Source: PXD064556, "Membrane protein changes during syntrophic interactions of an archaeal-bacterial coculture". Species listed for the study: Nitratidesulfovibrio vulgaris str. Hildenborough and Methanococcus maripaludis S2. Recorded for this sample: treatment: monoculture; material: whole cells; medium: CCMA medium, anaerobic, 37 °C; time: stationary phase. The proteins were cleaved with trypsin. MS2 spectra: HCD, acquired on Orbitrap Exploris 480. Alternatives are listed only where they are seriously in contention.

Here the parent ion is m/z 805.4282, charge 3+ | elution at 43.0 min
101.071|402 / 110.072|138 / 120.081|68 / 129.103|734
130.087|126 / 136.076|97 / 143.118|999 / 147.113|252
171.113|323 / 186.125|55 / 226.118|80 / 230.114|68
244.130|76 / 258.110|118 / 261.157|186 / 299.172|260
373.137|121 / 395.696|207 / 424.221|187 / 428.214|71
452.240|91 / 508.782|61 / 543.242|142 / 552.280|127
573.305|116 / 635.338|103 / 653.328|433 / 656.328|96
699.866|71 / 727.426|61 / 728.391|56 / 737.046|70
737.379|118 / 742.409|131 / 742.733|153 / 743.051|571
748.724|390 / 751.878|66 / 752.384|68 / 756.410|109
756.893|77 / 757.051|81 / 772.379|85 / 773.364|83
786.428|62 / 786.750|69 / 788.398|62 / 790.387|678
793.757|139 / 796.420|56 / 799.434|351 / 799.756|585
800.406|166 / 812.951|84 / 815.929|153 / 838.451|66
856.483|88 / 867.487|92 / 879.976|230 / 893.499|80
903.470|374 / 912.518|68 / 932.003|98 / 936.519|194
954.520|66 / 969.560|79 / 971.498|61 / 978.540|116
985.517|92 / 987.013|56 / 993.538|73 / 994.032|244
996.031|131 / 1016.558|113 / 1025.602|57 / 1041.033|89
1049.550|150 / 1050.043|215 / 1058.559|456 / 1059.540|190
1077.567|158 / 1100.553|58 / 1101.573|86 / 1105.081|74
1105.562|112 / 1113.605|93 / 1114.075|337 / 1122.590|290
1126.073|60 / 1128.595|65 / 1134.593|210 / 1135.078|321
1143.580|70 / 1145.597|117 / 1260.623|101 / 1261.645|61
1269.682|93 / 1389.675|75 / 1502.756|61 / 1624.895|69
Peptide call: GIQEDIKKLEDELLHTQYNK
Estimated probability: 0.99
Mods: none | Chemical formula: C106H172N28O36 | Calculated monoisotopic mass: 2413.2489 Da | Precursor mass error: +5.7 ppm | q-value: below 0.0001 | Protein's organism: Methanococcus maripaludis | Measured neutral mass: 2413.263 Da
Fragment matches: a2 143.118; y1-H2O 129.103; y6 790.387; p-NH3³⁺ 799.756; y17²⁺ 1058.559; y5 653.328; immonium Q 101.071; y18³⁺ 748.724; y7 903.470; p-H2O³⁺ 799.434; y18-NH3²⁺ 1114.075; b2 171.113; y18²⁺ 1122.590; b3 299.172; y1 147.113; y16²⁺ 994.032; y14²⁺ 879.976; y17-NH3²⁺ 1050.043; b19²⁺ 1134.593; y6²⁺ 395.696; y15²⁺ 936.519; y3 424.221; y2 261.157; b18²⁺ 1077.567; y13²⁺ 815.929; y17-H2O²⁺ 1049.550; b5 543.242; immonium H 110.072; b17²⁺ 996.031; y4 552.280; y1-NH3 130.087; internal-QED 373.137; internal-QE 258.110; y9 1145.597; y9²⁺ 573.305; y8 1016.558; b13²⁺ 756.410; b11²⁺ 635.338; y10 1260.623; b16²⁺ 932.003; immonium Y 136.076; b6 656.328; b11 1269.682; y16-NH3²⁺ 985.517; y7²⁺ 452.240; y6-H2O 772.379; b14²⁺ 812.951; y6-NH3 773.364; y2-NH3 244.130; y11 1389.675; b4 428.214; b12²⁺ 699.866; b14 1624.895; b8 912.518; y12²⁺ 13C 752.384; internal-TQ 230.114; y12²⁺ 751.878; y12 1502.756; y8²⁺ 508.782; b19-NH3²⁺ 1126.073; b9 1025.602; b17-H2O²⁺ 987.013